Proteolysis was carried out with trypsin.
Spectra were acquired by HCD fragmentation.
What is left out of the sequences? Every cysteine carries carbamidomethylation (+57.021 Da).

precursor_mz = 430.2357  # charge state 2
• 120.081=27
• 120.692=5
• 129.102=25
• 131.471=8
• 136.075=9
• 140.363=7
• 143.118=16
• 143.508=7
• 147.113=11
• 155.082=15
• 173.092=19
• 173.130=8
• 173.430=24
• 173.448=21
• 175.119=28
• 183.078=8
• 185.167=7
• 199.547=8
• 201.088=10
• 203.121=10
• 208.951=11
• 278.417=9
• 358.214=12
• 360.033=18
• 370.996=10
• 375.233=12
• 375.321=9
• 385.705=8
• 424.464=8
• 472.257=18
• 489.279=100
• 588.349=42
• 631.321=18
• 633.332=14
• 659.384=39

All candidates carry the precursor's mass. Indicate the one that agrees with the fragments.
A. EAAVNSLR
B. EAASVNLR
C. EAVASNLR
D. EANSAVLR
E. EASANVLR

A; EAAVNSLR. Ion matches (b and y): 6 for A, 4 for B, 4 for C, 3 for D and 3 for E.

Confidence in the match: 0.99
Peak labels:
y(4)	489.279
y(5)	588.349
y(6)	659.384
y(1)	175.119
a(2)	173.092
y(4)-NH3	472.257
y(3)-NH3	358.214
y(3)	375.233
b(2)	201.088
b(2)-H2O	183.078